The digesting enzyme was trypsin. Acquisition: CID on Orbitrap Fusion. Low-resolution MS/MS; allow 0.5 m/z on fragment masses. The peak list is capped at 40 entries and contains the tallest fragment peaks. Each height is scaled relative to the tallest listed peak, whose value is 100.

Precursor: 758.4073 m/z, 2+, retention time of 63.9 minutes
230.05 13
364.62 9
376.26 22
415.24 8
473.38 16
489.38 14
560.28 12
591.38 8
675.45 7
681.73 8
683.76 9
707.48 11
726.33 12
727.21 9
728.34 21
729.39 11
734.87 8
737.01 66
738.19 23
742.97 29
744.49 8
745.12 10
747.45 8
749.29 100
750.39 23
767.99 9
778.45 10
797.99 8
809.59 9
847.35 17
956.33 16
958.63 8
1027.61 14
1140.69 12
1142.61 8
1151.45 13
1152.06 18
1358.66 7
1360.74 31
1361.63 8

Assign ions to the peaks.
376.26: y1 +K[TMT6plex]
489.38: y2 +L
560.28: y3 +A
707.48: y4 +F
778.45: y5 +A
956.33: b7
1027.61: b8 +A
1140.69: b9 +L
591.38: y9-18^2
749.29: prec-18^2

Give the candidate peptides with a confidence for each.
[TMT6plex]-SC[Methylthio]SNAAFALK[TMT6plex]
How sure: secure, 99%

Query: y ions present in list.
y1, y2, y3, y4 and y5.